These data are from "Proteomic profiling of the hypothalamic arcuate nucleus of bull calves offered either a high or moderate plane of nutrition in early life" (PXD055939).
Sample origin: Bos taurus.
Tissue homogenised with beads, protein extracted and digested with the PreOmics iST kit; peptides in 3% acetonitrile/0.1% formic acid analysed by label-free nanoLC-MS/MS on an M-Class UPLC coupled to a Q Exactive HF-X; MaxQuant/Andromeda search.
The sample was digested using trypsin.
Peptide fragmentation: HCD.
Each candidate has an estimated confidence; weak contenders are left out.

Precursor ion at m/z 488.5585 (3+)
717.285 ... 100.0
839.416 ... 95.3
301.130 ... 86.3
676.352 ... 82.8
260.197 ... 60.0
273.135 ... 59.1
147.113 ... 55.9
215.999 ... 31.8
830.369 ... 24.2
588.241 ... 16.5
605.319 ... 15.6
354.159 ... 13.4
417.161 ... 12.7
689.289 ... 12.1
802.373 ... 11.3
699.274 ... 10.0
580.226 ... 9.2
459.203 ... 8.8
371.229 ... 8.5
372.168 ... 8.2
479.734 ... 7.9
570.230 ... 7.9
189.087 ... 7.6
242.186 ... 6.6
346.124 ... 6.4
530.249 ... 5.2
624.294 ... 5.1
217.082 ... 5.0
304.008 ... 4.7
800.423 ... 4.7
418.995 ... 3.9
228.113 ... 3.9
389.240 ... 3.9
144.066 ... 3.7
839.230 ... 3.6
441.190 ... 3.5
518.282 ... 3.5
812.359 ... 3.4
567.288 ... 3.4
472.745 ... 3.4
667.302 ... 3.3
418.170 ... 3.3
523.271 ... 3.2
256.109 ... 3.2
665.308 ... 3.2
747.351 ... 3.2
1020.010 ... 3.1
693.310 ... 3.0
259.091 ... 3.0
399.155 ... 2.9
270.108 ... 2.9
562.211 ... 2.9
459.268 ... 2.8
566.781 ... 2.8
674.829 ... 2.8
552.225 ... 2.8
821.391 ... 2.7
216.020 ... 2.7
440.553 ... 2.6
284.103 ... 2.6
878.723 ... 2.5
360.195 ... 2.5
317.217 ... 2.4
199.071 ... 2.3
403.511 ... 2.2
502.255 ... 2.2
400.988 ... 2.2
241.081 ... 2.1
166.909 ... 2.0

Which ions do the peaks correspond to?
y1	147.113
a2	189.087
b2-H2O	199.071
b2	217.082
y2-H2O	242.186
y2	260.197
y3	317.217
y9++	472.745
y10++	523.271
y11++	566.781
y12++	624.294
y13++	674.829
y7	800.423

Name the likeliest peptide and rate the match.
#1 DTDSTGSPDRDGIK (0.99)
Apparently also in the isolation window: HYASEEIK/2 at m/z 488.74, with b2 301.130, b3 372.168, y3 389.240, y4 518.282, b5 588.241, y5 605.319, y6 676.352, b6 717.285, b7 830.369, y7 839.416